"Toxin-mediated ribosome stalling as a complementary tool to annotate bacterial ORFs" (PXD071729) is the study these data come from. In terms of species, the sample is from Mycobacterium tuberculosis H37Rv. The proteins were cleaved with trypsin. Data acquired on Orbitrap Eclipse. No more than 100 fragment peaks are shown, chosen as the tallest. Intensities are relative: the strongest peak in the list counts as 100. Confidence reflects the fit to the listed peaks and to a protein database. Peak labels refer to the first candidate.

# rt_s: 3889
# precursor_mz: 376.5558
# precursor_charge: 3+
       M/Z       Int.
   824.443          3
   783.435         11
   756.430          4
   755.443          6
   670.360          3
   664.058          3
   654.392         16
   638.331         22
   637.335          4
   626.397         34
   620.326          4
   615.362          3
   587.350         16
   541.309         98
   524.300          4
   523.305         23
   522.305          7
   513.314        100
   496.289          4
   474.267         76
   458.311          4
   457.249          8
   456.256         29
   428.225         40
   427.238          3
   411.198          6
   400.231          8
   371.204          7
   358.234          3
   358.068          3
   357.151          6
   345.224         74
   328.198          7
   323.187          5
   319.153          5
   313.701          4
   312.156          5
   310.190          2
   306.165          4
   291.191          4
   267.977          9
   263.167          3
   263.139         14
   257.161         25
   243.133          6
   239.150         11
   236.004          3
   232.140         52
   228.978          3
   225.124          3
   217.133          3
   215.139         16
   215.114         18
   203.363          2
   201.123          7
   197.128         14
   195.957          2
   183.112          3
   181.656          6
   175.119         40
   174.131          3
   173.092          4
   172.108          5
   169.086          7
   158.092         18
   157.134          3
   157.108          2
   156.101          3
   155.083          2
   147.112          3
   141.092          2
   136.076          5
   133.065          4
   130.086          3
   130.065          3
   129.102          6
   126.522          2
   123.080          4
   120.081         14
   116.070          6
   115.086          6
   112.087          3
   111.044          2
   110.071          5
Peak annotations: y1+ +R (175.12) | y2+ +G (232.14) | y3+ +I (345.22) | y4+ +E (474.27) | y5+ +L (587.35) | b3+ +VRD (371.20) | b4+ +G (428.23) | b5+ +L (541.31) | b6+ +L (654.39) | b7+ +E (783.44) | y1-H2O+ (157.11) | y1-NH3+ (158.09) | y2-NH3+ (215.11) | y3-NH3+ (328.20) | y4-H2O+ (456.26) | b2-NH3+ (239.15) | b2-NH3++ (120.08) | b4-NH3+ (411.20) | a4+ (400.23) | a5+ (513.31) | a6+ (626.40) | a7+ (755.44) | internal LE-CO (215.14) | internal LE-H2O (225.12) | internal LE (243.13) | immonium R-NH3 (112.09)
Best candidate: VRDGLLEIGR, 0.99
Monoisotopic mass: 1126.6459 Da; Precursor mass error: -0.3 ppm; Share of listed intensity explained: 70%; Backbone bonds with an ion: 7 of 9; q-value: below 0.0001; From protein: DNA polymerase III subunit alpha (dnaE1, P9WNT7); Residues: 206-215; Taxon: Mycobacterium tuberculosis; Residues whose order the peaks leave open: V1-D3